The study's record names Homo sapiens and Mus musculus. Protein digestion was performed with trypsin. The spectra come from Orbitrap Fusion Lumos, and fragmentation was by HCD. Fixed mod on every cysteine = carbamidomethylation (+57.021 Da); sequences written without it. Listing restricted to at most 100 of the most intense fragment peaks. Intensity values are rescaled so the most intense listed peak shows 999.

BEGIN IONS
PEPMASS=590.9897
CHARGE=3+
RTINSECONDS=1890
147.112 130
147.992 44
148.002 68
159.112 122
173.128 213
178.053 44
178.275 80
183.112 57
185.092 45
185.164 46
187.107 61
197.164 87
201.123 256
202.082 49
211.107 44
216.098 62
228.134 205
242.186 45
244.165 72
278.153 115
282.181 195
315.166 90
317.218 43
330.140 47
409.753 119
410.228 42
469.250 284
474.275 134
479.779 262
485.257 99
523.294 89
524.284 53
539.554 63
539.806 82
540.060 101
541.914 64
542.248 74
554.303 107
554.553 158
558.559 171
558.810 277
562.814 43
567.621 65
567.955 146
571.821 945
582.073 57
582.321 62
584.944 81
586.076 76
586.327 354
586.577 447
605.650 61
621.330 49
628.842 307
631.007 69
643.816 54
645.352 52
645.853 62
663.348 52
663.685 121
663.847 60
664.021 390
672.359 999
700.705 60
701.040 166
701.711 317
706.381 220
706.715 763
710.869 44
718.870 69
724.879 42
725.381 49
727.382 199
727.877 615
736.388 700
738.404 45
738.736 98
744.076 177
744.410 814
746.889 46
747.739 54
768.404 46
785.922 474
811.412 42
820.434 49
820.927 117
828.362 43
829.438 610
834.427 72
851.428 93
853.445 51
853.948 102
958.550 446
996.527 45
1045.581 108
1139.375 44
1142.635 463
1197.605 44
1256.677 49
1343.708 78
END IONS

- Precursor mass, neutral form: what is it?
  1769.947 Da, obtained as 3 × (m/z − 1.00728).

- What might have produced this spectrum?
  LSVQSNPSPQLRSVMK (0.99)

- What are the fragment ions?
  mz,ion
672.359,y12++
571.821,y10++
736.388,y13++
727.877,y13-NH3++
829.438,y15++
785.922,y14++
1142.635,y10+
958.550,y8+
628.842,y11++
479.779,y8++
201.123,b2+
173.128,a2+
228.134,int(VQ)
727.382,y13-H2O++
282.181,b3-H2O+
147.112,y1+
159.112,int(SV-CO)
820.927,y15-NH3++
278.153,y2+
1045.581,y9+
315.166,int(SVQ)
523.294,y9++
1343.708,y12+
216.098,int(QS)
645.853,b12-H2O++ isotope
187.107,int(SV)
663.847,y12-NH3++
183.112,b2-H2O+
524.284,y14+++
645.352,b12-H2O++
663.348,y12-H2O++
820.434,y15-H2O++
1256.677,y11+
202.082,int(SN)
330.140,int(QSN)
738.404,b14-H2O++
185.092,int(PS)
562.814,y10-H2O++